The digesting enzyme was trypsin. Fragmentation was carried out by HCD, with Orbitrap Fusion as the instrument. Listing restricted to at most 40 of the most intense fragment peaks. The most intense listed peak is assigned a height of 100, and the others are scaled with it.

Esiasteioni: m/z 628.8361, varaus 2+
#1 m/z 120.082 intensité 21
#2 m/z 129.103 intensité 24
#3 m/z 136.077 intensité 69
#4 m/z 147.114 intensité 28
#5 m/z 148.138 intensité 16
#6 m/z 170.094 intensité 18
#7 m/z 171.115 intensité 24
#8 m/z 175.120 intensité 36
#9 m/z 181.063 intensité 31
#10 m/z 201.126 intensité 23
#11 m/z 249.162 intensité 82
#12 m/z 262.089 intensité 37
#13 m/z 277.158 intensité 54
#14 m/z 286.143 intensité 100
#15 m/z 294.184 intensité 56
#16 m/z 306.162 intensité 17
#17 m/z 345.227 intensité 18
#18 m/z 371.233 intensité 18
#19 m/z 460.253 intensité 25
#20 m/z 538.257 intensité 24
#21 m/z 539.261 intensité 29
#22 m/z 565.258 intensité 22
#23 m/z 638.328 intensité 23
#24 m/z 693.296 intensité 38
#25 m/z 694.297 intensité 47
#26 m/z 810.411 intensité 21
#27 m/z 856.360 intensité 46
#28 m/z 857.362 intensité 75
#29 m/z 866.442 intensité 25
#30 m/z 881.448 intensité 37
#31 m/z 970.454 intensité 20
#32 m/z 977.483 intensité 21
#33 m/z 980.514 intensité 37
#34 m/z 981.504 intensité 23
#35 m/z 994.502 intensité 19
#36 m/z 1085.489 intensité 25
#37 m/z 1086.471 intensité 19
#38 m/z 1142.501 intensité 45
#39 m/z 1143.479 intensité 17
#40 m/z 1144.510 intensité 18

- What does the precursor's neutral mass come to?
  Result 1255.658 Da; calc: (m/z − 1.00728) × 2.

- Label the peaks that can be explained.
  120.082 -> immonium F; 129.103 -> y1-H2O+; 136.077 -> immonium Y; 147.114 -> y1+; 249.162 -> a2+; 277.158 -> b2+; 294.184 -> y2+; 371.233 -> int LVAS; 810.411 -> y7+; 881.448 -> y8+; 980.514 -> y9+

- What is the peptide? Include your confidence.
  YLVASSNEVFK
Match confidence: 99%

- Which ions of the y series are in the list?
  y1, y2, y7, y8 and y9.

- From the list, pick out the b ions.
  b2.